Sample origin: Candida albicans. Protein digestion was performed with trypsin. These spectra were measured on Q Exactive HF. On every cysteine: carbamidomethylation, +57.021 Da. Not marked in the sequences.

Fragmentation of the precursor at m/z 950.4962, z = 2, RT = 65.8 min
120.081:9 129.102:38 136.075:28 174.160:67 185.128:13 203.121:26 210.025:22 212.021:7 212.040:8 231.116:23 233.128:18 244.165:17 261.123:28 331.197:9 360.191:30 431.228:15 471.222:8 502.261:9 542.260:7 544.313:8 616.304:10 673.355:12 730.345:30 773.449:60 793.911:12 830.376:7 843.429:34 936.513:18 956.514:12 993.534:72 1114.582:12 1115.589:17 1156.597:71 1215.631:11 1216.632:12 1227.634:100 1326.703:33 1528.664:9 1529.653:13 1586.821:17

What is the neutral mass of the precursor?
The expression (m/z − 1.00728) × 2 evaluates to 1898.978 Da.

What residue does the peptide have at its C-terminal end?
Arginine, written R.

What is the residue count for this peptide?
Length: 17 residues.

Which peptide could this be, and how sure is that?
  LAEPYVAYGYPSLSTIR (firm)

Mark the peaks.
1227.63 is y11 | 993.53 is y9 | 1156.60 is y10 | 773.45 is y7 | 1326.70 is y12 | 360.19 is internal PYV | 136.08 is imm(Y) | 261.12 is internal PY | 936.51 is y8 | 233.13 is internal PY-28 | 1586.82 is y14 | 431.23 is internal PYVA | 185.13 is b2 | 793.91 is y14(2+) | 673.36 is b6

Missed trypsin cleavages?
Zero missed sites.

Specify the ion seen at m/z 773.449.
That's y7 at m/z 773.449, in other words the last 7 residues (PSLSTIR), charge 1+.

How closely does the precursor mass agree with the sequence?
Since the calculated m/z is 950.4962, the error works out to 0.0 ppm.

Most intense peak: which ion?
The peak at m/z 1227.634 is y11: the last 11 residues (AYGYPSLSTIR), charge 1+.